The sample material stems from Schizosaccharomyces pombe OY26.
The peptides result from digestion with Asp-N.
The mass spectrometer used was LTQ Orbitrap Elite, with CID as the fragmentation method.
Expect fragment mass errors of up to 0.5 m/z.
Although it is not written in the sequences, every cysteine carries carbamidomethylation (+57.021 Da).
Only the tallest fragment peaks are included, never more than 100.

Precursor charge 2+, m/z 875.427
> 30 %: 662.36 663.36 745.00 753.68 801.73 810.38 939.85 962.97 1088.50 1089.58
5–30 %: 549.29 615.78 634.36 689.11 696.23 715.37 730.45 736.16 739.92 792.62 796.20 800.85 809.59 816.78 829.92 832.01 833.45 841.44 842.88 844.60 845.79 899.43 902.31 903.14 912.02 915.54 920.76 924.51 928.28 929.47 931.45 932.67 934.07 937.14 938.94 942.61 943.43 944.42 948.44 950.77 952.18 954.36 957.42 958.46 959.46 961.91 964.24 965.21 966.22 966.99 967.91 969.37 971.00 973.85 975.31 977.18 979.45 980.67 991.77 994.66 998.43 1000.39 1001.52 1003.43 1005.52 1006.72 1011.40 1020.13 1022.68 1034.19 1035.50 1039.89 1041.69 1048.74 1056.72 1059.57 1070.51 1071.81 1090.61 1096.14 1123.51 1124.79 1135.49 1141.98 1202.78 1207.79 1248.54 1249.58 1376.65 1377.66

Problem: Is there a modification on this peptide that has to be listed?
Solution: No, none.

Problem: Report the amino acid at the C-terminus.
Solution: L/I (leucine or isoleucine).

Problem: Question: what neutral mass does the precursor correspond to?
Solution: M = (m/z − 1.00728) × 2 = 1748.839 Da.

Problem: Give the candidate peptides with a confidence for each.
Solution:
#1 DRYNLPDCTLQELI (0.98)

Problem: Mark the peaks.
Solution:
- b4, 549.29
- b10-H2O²⁺, 615.78
- a5, 634.36
- b5, 662.36
- b5 M+1, 663.36
- b12²⁺, 753.68
- y9, 1088.50
- y9 M+1, 1089.58
- b9, 1135.49
- b10, 1248.54
- b10 M+1, 1249.58
- b11, 1376.65
- b11 M+1, 1377.66